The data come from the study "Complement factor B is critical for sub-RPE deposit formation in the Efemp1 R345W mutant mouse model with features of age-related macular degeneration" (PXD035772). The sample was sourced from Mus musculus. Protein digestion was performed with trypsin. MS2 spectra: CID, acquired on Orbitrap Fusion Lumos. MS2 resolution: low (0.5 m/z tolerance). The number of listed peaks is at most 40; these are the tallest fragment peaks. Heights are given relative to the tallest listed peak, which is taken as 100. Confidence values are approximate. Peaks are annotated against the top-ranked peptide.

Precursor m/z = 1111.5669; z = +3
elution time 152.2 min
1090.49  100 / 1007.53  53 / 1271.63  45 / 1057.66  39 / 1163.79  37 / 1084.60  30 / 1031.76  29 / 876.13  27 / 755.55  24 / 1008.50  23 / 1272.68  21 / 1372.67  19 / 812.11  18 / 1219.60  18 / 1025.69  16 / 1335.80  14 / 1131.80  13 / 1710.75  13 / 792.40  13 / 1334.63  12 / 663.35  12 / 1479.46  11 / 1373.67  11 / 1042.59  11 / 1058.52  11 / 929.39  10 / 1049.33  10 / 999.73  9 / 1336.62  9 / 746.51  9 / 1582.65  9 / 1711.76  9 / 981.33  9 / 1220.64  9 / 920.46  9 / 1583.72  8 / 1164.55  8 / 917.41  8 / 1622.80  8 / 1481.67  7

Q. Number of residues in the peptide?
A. Residues: 25.

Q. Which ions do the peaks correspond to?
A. {"y4": 663.35, "y5": 792.40, "y6": 920.46, "y7": 1007.53, "y9": 1219.60, "y10": 1334.63, "y11": 1481.67, "y12": 1582.65, "y13": 1710.75, "y15^2": 981.33, "y16^2": 1031.76, "b6": 929.39, "b7": 1042.59, "b9": 1271.63, "b10": 1372.67, "b11^2": 755.55, "b12": 1622.80, "b12^2": 812.11, "b13^2": 876.13, "b16^2": 1057.66, "b18^2": 1163.79, "b21^2": 1335.80, "b24^2": 1479.46, "y7 13C": 1008.50, "y9 13C": 1220.64, "b9 13C": 1272.68, "b10 13C": 1373.67, "y12 13C": 1583.72, "y13 13C": 1711.76}

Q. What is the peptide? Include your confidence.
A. [+229.1629]-LIQSEEINDTHIQTM[+15.9949]DLVSQETGEK[+229.1629] [0.99]

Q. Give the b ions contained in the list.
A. b6, b7, b9, b10, b11, b12, b13, b16, b18, b21 and b24.

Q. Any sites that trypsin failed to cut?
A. No, none.

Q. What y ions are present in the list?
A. y4, y5, y6, y7, y9, y10, y11, y12, y13, y15 and y16.

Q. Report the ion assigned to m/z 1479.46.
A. The peak at m/z 1479.46 comes from b24^2, that is, the first 24 residues (LIQSEEINDTHIQTMDLVSQETGE), charge 2+.